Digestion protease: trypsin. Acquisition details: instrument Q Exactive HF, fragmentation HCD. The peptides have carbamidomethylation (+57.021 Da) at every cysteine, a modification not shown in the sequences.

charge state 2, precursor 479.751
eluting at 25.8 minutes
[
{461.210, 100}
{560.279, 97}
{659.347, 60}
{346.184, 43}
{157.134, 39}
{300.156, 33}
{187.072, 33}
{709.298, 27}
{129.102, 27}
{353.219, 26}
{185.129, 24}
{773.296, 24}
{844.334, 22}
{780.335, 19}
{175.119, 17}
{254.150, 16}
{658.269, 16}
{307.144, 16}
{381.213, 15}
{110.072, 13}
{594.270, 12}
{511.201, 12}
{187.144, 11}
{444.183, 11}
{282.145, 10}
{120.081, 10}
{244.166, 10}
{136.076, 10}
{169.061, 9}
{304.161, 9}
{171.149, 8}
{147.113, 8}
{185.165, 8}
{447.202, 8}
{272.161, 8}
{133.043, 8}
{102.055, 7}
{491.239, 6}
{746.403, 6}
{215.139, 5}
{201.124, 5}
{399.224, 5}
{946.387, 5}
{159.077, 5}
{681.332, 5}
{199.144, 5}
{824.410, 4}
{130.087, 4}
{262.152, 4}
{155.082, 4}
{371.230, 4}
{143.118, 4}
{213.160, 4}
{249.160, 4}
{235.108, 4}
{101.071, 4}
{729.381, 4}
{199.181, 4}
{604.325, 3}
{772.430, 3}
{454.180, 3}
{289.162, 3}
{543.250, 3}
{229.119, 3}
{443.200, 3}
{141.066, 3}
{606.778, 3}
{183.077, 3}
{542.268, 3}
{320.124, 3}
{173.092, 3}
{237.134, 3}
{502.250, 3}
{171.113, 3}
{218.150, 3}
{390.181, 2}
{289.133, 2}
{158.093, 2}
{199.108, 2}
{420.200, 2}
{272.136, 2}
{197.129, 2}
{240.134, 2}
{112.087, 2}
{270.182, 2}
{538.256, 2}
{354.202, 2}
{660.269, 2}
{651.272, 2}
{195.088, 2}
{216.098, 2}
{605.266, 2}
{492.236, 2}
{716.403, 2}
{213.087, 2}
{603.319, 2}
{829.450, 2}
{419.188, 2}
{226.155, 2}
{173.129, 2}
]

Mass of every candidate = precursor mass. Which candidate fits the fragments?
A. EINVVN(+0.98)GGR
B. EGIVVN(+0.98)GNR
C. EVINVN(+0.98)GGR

Result: B, EGIVVN(+0.98)GNR.

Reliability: 99%
Identified fragments:
* 102.06 = a1
* 112.09 = imm(R-NH3)
* 143.12 = GI-CO internal
* 158.09 = y1-NH3
* 159.08 = a2
* 169.06 = b2-H2O
* 171.11 = GI internal
* 171.15 = VV-CO internal
* 175.12 = y1
* 185.17 = IV-CO internal
* 187.07 = b2
* 199.14 = VV internal
* 213.16 = IV internal
* 270.18 = GIV internal
* 272.14 = y2-NH3
* 272.16 = a3
* 282.15 = b3-H2O
* 289.16 = y2
* 300.16 = b3
* 346.18 = y3
* 371.23 = a4
* 381.21 = b4-H2O
* 399.22 = b4
* 443.20 = y4-H2O
* 444.18 = y4-NH3
* 461.21 = y4
* 543.25 = y5-NH3
* 560.28 = y5
* 659.35 = y6
* 772.43 = y7
* 829.45 = y8